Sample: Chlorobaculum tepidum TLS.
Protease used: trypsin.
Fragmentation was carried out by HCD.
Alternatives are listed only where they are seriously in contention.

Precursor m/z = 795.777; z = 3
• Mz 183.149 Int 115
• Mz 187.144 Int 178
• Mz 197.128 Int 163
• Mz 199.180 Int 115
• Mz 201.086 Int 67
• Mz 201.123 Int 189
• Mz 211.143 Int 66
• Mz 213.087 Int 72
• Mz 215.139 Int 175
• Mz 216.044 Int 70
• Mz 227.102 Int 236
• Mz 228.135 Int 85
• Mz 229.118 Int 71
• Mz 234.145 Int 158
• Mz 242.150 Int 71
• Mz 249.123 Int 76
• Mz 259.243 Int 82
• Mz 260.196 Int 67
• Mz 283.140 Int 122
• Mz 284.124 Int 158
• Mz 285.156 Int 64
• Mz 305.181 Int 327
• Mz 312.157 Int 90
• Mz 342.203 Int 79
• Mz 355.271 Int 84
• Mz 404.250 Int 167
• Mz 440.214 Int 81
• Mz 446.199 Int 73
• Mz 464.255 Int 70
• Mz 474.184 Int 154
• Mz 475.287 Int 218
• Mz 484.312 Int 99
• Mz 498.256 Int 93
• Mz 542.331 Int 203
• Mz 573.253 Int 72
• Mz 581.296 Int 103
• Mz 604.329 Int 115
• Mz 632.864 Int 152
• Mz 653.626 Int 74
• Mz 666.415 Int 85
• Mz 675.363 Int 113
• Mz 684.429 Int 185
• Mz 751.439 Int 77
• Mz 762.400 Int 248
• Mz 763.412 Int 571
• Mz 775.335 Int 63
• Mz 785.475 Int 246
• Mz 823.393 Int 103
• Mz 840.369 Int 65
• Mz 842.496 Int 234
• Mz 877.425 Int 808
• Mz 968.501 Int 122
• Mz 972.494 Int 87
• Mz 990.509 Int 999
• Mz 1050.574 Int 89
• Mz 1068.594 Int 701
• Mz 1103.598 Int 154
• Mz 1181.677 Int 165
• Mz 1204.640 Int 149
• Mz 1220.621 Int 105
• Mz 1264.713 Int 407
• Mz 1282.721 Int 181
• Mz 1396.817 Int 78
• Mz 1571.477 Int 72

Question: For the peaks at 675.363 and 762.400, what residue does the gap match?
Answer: Observed difference: 87.037. Matching residue: serine (S). Residue mass: 87.032.

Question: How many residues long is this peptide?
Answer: Residue count: 23.

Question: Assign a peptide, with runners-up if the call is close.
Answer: KIIESITGPEITIIDSAEAVASK
Conf.: almost certain
Also possible: nothing close

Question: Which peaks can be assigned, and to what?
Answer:
y10	990.509
y9	877.425
b10	1068.594
y15-H2O++	763.412
b12-H2O	1264.713
y3	305.181
y8	762.400
b7	785.475
internal-PE	227.102
b8	842.496
y5	475.287
internal-SI	201.123
b6	684.429
b12	1282.721
internal-IT-CO	187.144
internal-IT	215.139
y4	404.250
b11	1181.677
internal-IT-H2O	197.128
internal-GPE	284.124
y2	234.145
y11	1103.598
b12-H2O++	632.864
y12	1204.640
y6	604.329
y7	675.363
b4	484.312
b10-H2O	1050.574
y10-H2O	972.494
b6-H2O	666.415
b3	355.271
internal-IID	342.203
internal-AVA	242.150
internal-ID	229.118
internal-AE	201.086

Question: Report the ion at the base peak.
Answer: What appears at m/z 990.509 is y10, namely the last 10 residues (IDSAEAVASK), charge 1+.

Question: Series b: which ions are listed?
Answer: b3, b4, b6, b7, b8, b10, b11 and b12.